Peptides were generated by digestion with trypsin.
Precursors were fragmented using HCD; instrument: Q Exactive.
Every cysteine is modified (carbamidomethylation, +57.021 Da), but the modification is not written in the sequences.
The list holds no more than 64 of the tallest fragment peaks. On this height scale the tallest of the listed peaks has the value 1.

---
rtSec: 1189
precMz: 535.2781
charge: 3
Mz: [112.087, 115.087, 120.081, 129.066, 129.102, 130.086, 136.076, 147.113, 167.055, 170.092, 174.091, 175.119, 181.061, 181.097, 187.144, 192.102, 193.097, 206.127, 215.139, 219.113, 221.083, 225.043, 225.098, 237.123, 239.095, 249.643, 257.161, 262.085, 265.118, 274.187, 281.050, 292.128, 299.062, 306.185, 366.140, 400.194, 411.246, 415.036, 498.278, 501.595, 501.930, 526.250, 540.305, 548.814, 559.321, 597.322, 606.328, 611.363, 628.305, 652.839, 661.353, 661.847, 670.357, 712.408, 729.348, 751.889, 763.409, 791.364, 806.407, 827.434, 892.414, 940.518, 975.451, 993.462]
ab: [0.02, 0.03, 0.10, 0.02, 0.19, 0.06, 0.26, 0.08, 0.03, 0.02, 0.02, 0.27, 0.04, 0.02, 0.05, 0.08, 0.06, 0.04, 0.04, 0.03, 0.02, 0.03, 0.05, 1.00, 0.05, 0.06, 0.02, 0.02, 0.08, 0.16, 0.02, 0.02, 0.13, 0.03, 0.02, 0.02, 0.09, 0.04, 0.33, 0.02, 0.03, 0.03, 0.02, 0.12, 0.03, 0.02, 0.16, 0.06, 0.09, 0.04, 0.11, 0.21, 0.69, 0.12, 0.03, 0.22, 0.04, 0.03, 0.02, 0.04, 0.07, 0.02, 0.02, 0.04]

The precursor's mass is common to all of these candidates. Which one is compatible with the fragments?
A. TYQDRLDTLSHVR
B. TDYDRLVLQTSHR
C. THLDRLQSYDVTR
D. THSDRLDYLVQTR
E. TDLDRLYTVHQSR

Option A, TYQDRLDTLSHVR. The b and y ions that match come to 18 for A, 3 for B, 2 for C, 2 for D and 2 for E.

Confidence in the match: 99%
Fragment assignments: {"112.087": "imm R-NH3", "136.076": "imm Y", "175.119": "y1", "187.144": "int(TL-CO)", "206.127": "y3^2", "215.139": "int(TL)", "225.098": "int(SH)", "237.123": "a2", "249.643": "y4^2", "257.161": "y2-NH3", "265.118": "b2", "274.187": "y2", "292.128": "int(YQ)", "306.185": "y5^2", "400.194": "int(QDR)", "411.246": "y3", "498.278": "y4", "501.595": "y12^3", "501.930": "y12^3 isotope", "540.305": "y9-NH3^2", "548.814": "y9^2", "597.322": "y10-H2O^2", "606.328": "y10^2", "611.363": "y5", "661.353": "y11-H2O^2", "661.847": "y11-NH3^2", "670.357": "y11^2", "712.408": "y6", "751.889": "y12^2", "827.434": "y7", "892.414": "b7", "940.518": "y8", "975.451": "b8-H2O", "993.462": "b8"}